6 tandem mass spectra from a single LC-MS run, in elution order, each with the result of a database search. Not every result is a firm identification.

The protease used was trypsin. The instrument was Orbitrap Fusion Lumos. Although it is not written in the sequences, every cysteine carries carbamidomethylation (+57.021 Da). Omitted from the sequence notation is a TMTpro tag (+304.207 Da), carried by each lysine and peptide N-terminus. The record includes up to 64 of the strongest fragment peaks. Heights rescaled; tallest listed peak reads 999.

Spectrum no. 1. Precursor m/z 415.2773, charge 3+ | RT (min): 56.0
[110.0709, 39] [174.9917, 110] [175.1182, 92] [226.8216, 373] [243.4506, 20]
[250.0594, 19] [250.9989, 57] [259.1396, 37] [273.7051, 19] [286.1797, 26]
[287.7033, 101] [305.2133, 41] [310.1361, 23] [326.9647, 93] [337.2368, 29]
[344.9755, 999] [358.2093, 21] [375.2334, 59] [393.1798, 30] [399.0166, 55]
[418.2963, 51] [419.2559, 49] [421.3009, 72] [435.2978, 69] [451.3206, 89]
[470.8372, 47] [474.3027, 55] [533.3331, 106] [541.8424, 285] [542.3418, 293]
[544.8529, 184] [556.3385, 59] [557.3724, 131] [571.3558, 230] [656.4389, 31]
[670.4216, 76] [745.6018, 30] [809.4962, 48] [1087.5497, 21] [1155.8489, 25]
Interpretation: LRVPVVTR
ID confidence: secure
Monoisotopic mass: 1242.8097 Da; Matched intensity: 26%; Precursor neutral mass: 1242.810 Da
Fragment ions:
[110.0709, 39] [none] [174.9917, 110] [none] [175.1182, 92] [y1] [226.8216, 373] [none] [243.4506, 20] [none]
[250.0594, 19] [none] [250.9989, 57] [none] [259.1396, 37] [y2-17] [273.7051, 19] [none] [286.1797, 26] [y5(2+)]
[287.7033, 101] [b2(2+)] [305.2133, 41] [intact tag] [310.1361, 23] [none] [326.9647, 93] [none] [337.2368, 29] [b3(2+)]
[344.9755, 999] [none] [358.2093, 21] [y3-17] [375.2334, 59] [y3] [393.1798, 30] [none] [399.0166, 55] [none]
[418.2963, 51] [b1] [419.2559, 49] [none] [421.3009, 72] [none] [435.2978, 69] [b5(2+)] [451.3206, 89] [none]
[470.8372, 47] [none] [474.3027, 55] [y4] [533.3331, 106] [none] [541.8424, 285] [none] [542.3418, 293] [none]
[544.8529, 184] [none] [556.3385, 59] [none] [557.3724, 131] [b2-17] [571.3558, 230] [y5] [656.4389, 31] [b3-17]
[670.4216, 76] [y6] [745.6018, 30] [none] [809.4962, 48] [y7-17] [1087.5497, 21] [none] [1155.8489, 25] [none]

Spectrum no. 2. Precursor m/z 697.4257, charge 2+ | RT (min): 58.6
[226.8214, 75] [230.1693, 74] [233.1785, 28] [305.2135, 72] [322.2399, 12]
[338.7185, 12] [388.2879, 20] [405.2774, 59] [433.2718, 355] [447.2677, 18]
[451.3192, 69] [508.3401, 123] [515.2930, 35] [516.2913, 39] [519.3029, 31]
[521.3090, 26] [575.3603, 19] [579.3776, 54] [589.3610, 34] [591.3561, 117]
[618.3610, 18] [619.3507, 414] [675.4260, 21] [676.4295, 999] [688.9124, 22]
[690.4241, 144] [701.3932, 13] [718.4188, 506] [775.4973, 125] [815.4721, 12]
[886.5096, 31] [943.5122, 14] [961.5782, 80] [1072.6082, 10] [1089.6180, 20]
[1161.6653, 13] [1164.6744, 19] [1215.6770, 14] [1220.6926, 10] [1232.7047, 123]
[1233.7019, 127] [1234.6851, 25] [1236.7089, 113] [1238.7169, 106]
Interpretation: QWVPAGK
ID confidence: secure
Monoisotopic mass: 1392.8375 Da; Matched intensity: 75%; Precursor neutral mass: 1392.837 Da
Fragment ions:
[226.8214, 75] [none] [230.1693, 74] [none] [233.1785, 28] [none] [305.2135, 72] [intact tag] [322.2399, 12] [none]
[338.7185, 12] [y4(2+)] [388.2879, 20] [none] [405.2774, 59] [a1] [433.2718, 355] [b1] [447.2677, 18] [none]
[451.3192, 69] [y1] [508.3401, 123] [y2] [515.2930, 35] [none] [516.2913, 39] [none] [519.3029, 31] [none]
[521.3090, 26] [none] [575.3603, 19] [none] [579.3776, 54] [y3] [589.3610, 34] [none] [591.3561, 117] [a2]
[618.3610, 18] [none] [619.3507, 414] [b2] [675.4260, 21] [none] [676.4295, 999] [y4] [688.9124, 22] [precursor-17(2+)]
[690.4241, 144] [a3] [701.3932, 13] [b3-17] [718.4188, 506] [b3] [775.4973, 125] [y5] [815.4721, 12] [b4]
[886.5096, 31] [b5] [943.5122, 14] [none] [961.5782, 80] [y6] [1072.6082, 10] [none] [1089.6180, 20] [none]
[1161.6653, 13] [none] [1164.6744, 19] [none] [1215.6770, 14] [none] [1220.6926, 10] [none] [1232.7047, 123] [none]
[1233.7019, 127] [none] [1234.6851, 25] [none] [1236.7089, 113] [none] [1238.7169, 106] [none]

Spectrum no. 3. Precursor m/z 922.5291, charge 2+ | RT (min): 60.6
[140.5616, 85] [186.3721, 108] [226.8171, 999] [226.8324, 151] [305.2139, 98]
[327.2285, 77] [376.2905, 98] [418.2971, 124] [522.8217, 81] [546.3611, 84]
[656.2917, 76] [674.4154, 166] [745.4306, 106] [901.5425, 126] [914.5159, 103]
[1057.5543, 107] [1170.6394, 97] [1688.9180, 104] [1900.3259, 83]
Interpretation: IQGAINAYNSGK
ID confidence: uncertain
Also possible: IQGALNAYNSGK [uncertain]
Precursor neutral mass: 1843.044 Da
Fragment ions (top candidate):
[140.5616, 85] [none] [186.3721, 108] [none] [226.8171, 999] [none] [226.8324, 151] [none] [305.2139, 98] [intact tag]
[327.2285, 77] [none] [376.2905, 98] [none] [418.2971, 124] [b1] [522.8217, 81] [none] [546.3611, 84] [b2]
[656.2917, 76] [none] [674.4154, 166] [b4] [745.4306, 106] [none] [901.5425, 126] [b6] [914.5159, 103] [none]
[1057.5543, 107] [y7] [1170.6394, 97] [y8] [1688.9180, 104] [none] [1900.3259, 83] [none]

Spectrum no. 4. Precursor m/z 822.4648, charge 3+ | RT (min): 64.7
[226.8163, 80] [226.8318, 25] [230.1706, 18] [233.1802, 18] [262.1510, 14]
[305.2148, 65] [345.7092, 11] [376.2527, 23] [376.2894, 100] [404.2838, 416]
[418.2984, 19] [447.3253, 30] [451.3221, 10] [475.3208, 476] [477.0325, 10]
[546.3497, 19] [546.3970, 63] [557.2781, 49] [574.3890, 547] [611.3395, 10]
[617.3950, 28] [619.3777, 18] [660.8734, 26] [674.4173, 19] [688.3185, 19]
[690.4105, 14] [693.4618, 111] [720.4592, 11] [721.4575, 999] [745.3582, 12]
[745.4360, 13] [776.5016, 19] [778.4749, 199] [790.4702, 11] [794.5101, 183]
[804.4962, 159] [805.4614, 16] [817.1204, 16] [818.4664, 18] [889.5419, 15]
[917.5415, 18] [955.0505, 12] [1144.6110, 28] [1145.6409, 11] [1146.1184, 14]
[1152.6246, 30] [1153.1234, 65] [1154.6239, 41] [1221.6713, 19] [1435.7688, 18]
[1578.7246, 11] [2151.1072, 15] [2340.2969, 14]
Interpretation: LSNAQVIDVTKMPNNGR
ID confidence: probable
Monoisotopic mass: 2464.3717 Da; Matched intensity: 8%; Precursor neutral mass: 2464.373 Da
Fragment ions:
[226.8163, 80] [none] [226.8318, 25] [none] [230.1706, 18] [none] [233.1802, 18] [none] [262.1510, 14] [none]
[305.2148, 65] [intact tag] [345.7092, 11] [none] [376.2527, 23] [none] [376.2894, 100] [none] [404.2838, 416] [none]
[418.2984, 19] [b1] [447.3253, 30] [none] [451.3221, 10] [none] [475.3208, 476] [none] [477.0325, 10] [none]
[546.3497, 19] [none] [546.3970, 63] [none] [557.2781, 49] [y5] [574.3890, 547] [none] [611.3395, 10] [y8(2+)]
[617.3950, 28] [none] [619.3777, 18] [b3] [660.8734, 26] [y9(2+)] [674.4173, 19] [none] [688.3185, 19] [y6]
[690.4105, 14] [b4] [693.4618, 111] [none] [720.4592, 11] [none] [721.4575, 999] [none] [745.3582, 12] [none]
[745.4360, 13] [none] [776.5016, 19] [none] [778.4749, 199] [none] [790.4702, 11] [a5] [794.5101, 183] [none]
[804.4962, 159] [none] [805.4614, 16] [none] [817.1204, 16] [none] [818.4664, 18] [b5] [889.5419, 15] [b11(2+)]
[917.5415, 18] [b6] [955.0505, 12] [b12(2+)] [1144.6110, 28] [none] [1145.6409, 11] [b8] [1146.1184, 14] [b16(2+)]
[1152.6246, 30] [none] [1153.1234, 65] [none] [1154.6239, 41] [none] [1221.6713, 19] [y8] [1435.7688, 18] [y10]
[1578.7246, 11] [none] [2151.1072, 15] [none] [2340.2969, 14] [none]

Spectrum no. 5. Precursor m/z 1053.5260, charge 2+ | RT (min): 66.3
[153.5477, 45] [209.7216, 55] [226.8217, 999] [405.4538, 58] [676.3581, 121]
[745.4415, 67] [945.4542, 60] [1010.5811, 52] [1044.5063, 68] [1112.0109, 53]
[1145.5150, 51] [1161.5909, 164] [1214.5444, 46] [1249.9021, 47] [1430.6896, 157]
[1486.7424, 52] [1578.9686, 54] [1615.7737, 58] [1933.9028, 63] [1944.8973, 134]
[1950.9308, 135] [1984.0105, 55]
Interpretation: GEGQPGDIETLEQLCR
ID confidence: uncertain
Precursor neutral mass: 2105.037 Da
Fragment ions:
[153.5477, 45] [none] [209.7216, 55] [none] [226.8217, 999] [none] [405.4538, 58] [none] [676.3581, 121] [b4]
[745.4415, 67] [none] [945.4542, 60] [b7] [1010.5811, 52] [none] [1044.5063, 68] [none] [1112.0109, 53] [none]
[1145.5150, 51] [none] [1161.5909, 164] [y9] [1214.5444, 46] [none] [1249.9021, 47] [none] [1430.6896, 157] [y12]
[1486.7424, 52] [none] [1578.9686, 54] [none] [1615.7737, 58] [y14] [1933.9028, 63] [none] [1944.8973, 134] [none]
[1950.9308, 135] [none] [1984.0105, 55] [none]

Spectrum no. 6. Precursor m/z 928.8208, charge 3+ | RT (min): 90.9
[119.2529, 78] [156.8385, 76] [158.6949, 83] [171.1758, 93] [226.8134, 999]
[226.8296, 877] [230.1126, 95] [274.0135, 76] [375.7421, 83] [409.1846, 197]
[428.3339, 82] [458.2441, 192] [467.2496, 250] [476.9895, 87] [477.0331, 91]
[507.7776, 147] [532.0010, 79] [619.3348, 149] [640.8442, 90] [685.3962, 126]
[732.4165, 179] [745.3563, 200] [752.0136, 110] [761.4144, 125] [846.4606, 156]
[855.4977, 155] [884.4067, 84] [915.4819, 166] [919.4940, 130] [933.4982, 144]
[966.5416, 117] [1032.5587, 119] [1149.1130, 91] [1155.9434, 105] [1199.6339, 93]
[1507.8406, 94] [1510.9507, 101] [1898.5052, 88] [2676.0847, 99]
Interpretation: EQGINSVFTQLSEQGIQVLSM[Oxidation]R
ID confidence: probable
Monoisotopic mass: 2783.4448 Da; Matched intensity: 26%; Precursor neutral mass: 2783.441 Da
Fragment ions:
[119.2529, 78] [none] [156.8385, 76] [none] [158.6949, 83] [none] [171.1758, 93] [none] [226.8134, 999] [none]
[226.8296, 877] [none] [230.1126, 95] [none] [274.0135, 76] [none] [375.7421, 83] [none] [409.1846, 197] [y3]
[428.3339, 82] [none] [458.2441, 192] [none] [467.2496, 250] [none] [476.9895, 87] [none] [477.0331, 91] [none]
[507.7776, 147] [none] [532.0010, 79] [none] [619.3348, 149] [b3] [640.8442, 90] [none] [685.3962, 126] [y6-64]
[732.4165, 179] [b4] [745.3563, 200] [none] [752.0136, 110] [none] [761.4144, 125] [none] [846.4606, 156] [b5]
[855.4977, 155] [y8-64] [884.4067, 84] [none] [915.4819, 166] [b6-18] [919.4940, 130] [y8] [933.4982, 144] [b6]
[966.5416, 117] [none] [1032.5587, 119] [b7] [1149.1130, 91] [none] [1155.9434, 105] [none] [1199.6339, 93] [y11-64]
[1507.8406, 94] [none] [1510.9507, 101] [none] [1898.5052, 88] [none] [2676.0847, 99] [none]